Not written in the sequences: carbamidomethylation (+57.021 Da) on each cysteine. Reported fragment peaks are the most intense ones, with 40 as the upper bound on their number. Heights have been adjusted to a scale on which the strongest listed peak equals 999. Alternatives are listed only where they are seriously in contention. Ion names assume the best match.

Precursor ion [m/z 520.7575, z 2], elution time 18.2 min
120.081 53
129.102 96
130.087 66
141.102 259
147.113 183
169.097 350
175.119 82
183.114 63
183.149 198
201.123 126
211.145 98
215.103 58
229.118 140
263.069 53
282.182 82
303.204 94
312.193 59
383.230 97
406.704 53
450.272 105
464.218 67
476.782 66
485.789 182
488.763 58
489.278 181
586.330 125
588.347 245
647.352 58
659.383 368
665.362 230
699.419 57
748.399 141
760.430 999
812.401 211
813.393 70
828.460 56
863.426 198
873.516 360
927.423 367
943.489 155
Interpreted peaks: 147.113 (y1 +K); 303.204 (y3 +GV); 450.272 (y4 +F); 665.362 (y6 +SQ); 812.401 (y7 +M[+15.9949]); 406.704 (y7^2); 927.423 (y8 +N[+0.9840]); 464.218 (y8^2); 229.118 (b2 +LN[+0.9840]); 129.102 (y1-H2O); 130.087 (y1-NH3); 647.352 (y6-H2O); 748.399 (y7-CH4SO); 863.426 (y8-CH4SO); 201.123 (a2); 488.763 (prec-CH4SO^2); 120.081 (imm F)
Putative IDs:
1) LN[+0.9840]M[+15.9949]SQFGVK 0.99
Modifications: deamidation on N2 and oxidation on M3 | Calculated mass: 1039.5008 Da | Precursor mass error: -0.4 ppm | Matched intensity: 35% | Cleavages seen: 6 of 8 | Protein's organism: Scophthalmus maximus

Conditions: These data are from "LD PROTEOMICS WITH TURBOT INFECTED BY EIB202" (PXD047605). Taxonomy: Scophthalmus maximus. Conditions of this sample: material: liver lipid droplets; time: 48 hours post-injection; treatment: PBS injection (control). enzyme=trypsin. Fragmentation was carried out by HCD, with Q Exactive HF as the instrument.